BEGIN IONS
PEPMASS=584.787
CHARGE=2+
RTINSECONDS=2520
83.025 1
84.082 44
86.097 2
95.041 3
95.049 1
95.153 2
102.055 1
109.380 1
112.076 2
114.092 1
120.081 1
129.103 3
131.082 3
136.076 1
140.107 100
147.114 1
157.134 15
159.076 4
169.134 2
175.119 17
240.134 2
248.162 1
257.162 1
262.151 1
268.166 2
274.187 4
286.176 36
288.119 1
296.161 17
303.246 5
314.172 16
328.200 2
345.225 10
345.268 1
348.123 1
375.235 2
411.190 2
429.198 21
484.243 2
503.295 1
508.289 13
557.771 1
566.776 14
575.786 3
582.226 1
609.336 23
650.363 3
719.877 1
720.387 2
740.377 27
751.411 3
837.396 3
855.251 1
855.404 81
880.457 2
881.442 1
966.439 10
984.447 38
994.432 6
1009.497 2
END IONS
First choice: K(+56.03)EDMTYAVR, probability 0.85
Modifications: propionylation on K1
Elemental formula: C50H81N13O17S
Monoisotopic mass: 1167.5594 Da
Matched intensity: 60%
Source protein: Serine/arginine-rich splicing factor 1 (SRSF1, Q07955)
Protein positions: 165-173
Organism: Homo sapiens
Residues whose order the peaks leave open: none
Interpreted peaks: 102.06 Imm-E | 136.08 Imm-Y | 157.13 a1 | 175.12 y1 | 257.16 y2-NH3 | 274.19 y2 | 286.18 a2 | 296.16 b2-H2O | 314.17 b2 | 328.20 y3-NH3 | 345.23 y3 | 348.12 internal-DMT | 411.19 b3-H2O | 429.20 b3 | 508.29 y4 | 575.79 prec-H2O²⁺ | 609.34 y5 | 740.38 y6 | 837.40 y7-H2O | 855.40 y7 | 966.44 y8-H2O | 984.45 y8

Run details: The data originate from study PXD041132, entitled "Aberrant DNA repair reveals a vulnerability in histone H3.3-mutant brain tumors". The biological source of the sample is Homo sapiens. Sample details: strain: U2OS; material: cells (histone gel bands from total extract). enzyme=trypsin. Peptides were fragmented with HCD and the spectra were recorded on Q Exactive HF.